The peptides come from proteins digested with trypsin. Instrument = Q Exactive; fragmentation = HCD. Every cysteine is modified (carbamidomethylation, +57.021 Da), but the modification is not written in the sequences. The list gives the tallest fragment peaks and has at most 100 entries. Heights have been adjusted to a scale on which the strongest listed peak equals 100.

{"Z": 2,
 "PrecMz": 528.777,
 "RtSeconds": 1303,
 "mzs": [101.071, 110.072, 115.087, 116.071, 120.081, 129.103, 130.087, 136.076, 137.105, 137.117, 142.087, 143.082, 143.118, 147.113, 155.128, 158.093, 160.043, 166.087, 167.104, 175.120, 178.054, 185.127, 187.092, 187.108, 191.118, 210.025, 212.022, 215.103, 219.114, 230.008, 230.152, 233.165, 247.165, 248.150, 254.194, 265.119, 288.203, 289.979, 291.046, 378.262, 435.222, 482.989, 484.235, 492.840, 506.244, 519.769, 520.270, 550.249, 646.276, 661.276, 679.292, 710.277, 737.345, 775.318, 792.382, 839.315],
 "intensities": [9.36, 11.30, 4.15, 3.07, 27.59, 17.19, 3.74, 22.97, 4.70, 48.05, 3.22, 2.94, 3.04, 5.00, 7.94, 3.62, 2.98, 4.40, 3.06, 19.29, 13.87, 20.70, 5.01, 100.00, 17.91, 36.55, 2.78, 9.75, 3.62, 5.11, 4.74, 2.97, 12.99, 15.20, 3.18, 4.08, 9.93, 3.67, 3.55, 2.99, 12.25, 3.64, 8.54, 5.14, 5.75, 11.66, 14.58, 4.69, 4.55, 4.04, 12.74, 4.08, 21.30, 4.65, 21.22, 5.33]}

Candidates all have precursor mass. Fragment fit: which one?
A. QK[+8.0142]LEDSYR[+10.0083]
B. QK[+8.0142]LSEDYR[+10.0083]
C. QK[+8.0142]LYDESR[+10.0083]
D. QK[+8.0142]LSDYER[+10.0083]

A, that is, QK[+8.0142]LEDSYR[+10.0083]. How many b and y ions match? 6 for A, 4 for B, 4 for C and 4 for D.

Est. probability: 0.99
Matched peaks: 185.13 = y1, 435.22 = y3, 550.25 = y4, 679.29 = y5, 792.38 = y6, 378.26 = b3, 661.28 = y5-H2O, 247.17 = b2-H2O, 248.15 = b2-NH3, 101.07 = a1, 519.77 = prec-H2O 2+, 520.27 = prec-NH3 2+, 136.08 = immonium Y